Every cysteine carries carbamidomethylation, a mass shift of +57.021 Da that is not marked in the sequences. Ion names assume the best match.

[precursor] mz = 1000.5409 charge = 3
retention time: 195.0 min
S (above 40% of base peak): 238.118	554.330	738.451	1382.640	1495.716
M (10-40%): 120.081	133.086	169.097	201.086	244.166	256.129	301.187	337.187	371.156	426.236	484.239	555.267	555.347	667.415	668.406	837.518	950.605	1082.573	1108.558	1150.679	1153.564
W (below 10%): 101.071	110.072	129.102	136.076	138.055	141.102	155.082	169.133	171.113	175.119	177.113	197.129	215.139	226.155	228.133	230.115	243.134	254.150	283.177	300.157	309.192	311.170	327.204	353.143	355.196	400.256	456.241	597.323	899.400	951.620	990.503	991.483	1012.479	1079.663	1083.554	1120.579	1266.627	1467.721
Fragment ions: 244.166 (y2 +PK), 301.187 (y3 +G), 400.256 (y4 +V), 554.330 (y6 +PG), 667.415 (y7 +L), 738.451 (y8 +A), 837.518 (y9 +V), 950.605 (y10 +L), 1150.679 (y12 +AE), 371.156 (b4), 484.239 (b5 +I), 597.323 (b6 +L), 990.503 (b9 +QQH), 1153.564 (b10 +Y), 1382.640 (b13 +GGD), 1495.716 (b14 +I), 129.102 (y1-18), 226.155 (y2-18), 283.177 (y3-18), 353.143 (b4-18), 1467.721 (a14), 141.102 (internal PA-28), 155.082 (internal PG), 169.097 (internal PA), 171.113 (internal VA), 201.086 (internal AE), 215.139 (internal EL-28), 238.118 (internal PAS-18), 243.134 (internal EL), 254.150 (internal PGV), 256.129 (internal PAS), 300.157 (internal VAE), 311.170 (internal PGVG), 355.196 (internal PASV), 426.236 (internal PASVA), 101.071 (immonium Q), 110.072 (immonium H), 136.076 (immonium Y)
Possible identities:
1. (-17.03)-QTSAILQQHYGGDIPASVAELVALPGVGPK, probability 99%
Elemental formula: C135H215N35O42; Calculated monoisotopic mass: 2998.5764 Da; Error: +8.2 ppm; Matched intensity: 73%; Bond coverage: 16 of 29; From protein: Endonuclease III-like protein 1 (NTHL1, P78549); Location: 183-212; Precursor neutral mass: 2998.601 Da; Stretches of unproven order: Q1-A4, Q7-H9, G11-D13, P15-V18, A19-E20, P25-G26, P29-K30

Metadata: The sample under study is from Homo sapiens. Sample details: material: breast tumour tissue (FFPE) spiked with super-SILAC mix. Protein cleavage by trypsin. Fragment ions were generated by HCD.